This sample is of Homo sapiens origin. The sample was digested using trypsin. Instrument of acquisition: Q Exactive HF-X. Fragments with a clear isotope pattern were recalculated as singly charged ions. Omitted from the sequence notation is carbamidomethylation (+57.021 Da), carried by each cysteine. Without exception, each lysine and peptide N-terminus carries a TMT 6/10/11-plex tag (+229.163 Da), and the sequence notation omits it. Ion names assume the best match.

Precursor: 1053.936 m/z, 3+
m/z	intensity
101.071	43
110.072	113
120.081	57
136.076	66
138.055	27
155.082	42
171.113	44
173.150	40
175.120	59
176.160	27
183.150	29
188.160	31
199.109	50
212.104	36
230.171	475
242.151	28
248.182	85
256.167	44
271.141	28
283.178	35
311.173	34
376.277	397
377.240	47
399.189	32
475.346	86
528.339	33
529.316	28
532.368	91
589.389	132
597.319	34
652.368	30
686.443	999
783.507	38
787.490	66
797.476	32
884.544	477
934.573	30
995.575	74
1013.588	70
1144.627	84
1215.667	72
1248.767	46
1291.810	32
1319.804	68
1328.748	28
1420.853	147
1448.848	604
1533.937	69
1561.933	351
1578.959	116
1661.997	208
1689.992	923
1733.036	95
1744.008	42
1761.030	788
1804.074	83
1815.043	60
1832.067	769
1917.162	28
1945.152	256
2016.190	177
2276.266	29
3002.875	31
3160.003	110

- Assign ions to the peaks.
  - 376.28: y1 +K
- 475.35: y2 +V
- 532.37: y3 +G
- 589.39: y4 +G
- 686.44: y5 +P
- 787.49: y6 +T
- 884.54: y7 +P
- 1013.59: y8 +E
- 1144.63: y9 +M
- 1215.67: y10 +A
- 1328.75: y11 +L
- 528.34: b3 +GLQ
- 783.51: b5 +VR
- 1248.77: b10
- 1319.80: b11 +A
- 1448.85: b12 +E
- 1561.93: b13 +L
- 1689.99: b14 +Q
- 1761.03: b15 +A
- 1832.07: b16 +A
- 1945.15: b17 +L
- 2016.19: b18 +A
- 2276.27: b20 +ME
- 995.58: y8-H2O
- 934.57: b7-NH3
- 1744.01: b15-NH3
- 1815.04: b16-NH3
- 1291.81: a11
- 1420.85: a12
- 1533.94: a13
- 1662.00: a14
- 1733.04: a15
- 1804.07: a16
- 1917.16: a17
- 155.08: int(PG)
- 171.11: int(PT-CO)
- 199.11: int(PT)
- 212.10: int(PGG)
- 242.15: int(LQ)
- 256.17: int(AAL)
- 271.14: int(QAA)
- 311.17: int(PGGV)
- 101.07: Imm-Q
- 230.17: whole tag

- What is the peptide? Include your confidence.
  {"GLQVRPAPLSAELQAALAMEPTPGGVK": "99%"}

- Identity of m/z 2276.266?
  m/z 2276.266 = b20; the first 20 residues (GLQVRPAPLSAELQAALAME), charge 1+.

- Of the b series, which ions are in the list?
  b3, b5, b10, b11, b12, b13, b14, b15, b16, b17, b18 and b20.

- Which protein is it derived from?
  Diphosphomevalonate decarboxylase (MVD, P53602), residues 342 to 368.